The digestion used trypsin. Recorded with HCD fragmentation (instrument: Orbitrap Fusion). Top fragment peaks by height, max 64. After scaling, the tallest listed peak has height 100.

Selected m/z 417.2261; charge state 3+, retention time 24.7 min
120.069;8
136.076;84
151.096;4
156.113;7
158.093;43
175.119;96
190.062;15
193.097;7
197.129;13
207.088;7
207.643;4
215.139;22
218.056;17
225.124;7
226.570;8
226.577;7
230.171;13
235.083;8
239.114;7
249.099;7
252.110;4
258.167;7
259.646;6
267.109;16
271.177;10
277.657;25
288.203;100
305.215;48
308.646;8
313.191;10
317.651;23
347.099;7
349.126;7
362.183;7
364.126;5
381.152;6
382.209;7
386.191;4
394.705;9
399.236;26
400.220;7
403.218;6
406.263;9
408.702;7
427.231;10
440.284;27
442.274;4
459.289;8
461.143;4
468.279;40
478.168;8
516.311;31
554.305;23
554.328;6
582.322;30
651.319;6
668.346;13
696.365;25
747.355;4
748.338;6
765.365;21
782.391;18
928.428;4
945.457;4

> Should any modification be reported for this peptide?
Yes, the peptide is modified: a TMTpro tag on the N-terminus.

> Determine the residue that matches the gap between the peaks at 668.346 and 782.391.
Taking the difference yields 114.045, in agreement with asparagine (N), residue mass 114.043.

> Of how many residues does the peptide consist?
The peptide is 7 residues long.

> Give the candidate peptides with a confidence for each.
{"[TMTpro]-YNNHEIR": "good"}

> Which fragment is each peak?
175.119 [y1], 288.203 [y2], 554.305 [y4], 277.657 [y4^2], 668.346 [y5], 782.391 [y6], 468.279 [b1], 582.322 [b2], 696.365 [b3], 158.093 [y1-NH3], 271.177 [y2-NH3], 399.236 [y3-H2O], 400.220 [y3-NH3], 651.319 [y5-NH3], 765.365 [y6-NH3], 408.702 [b4-NH3^2], 440.284 [a1], 554.328 [a2], 239.114 [internal HE-CO], 249.099 [internal HE-H2O], 252.110 [internal NH], 267.109 [internal HE], 381.152 [internal NHE], 136.076 [immonium Y], 305.215 [whole tag]

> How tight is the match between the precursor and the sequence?
m/z calculated: 417.2251. Resulting error: +2.3 ppm.

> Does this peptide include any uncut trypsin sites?
The peptide contains none.

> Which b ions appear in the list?
b1, b2 and b3.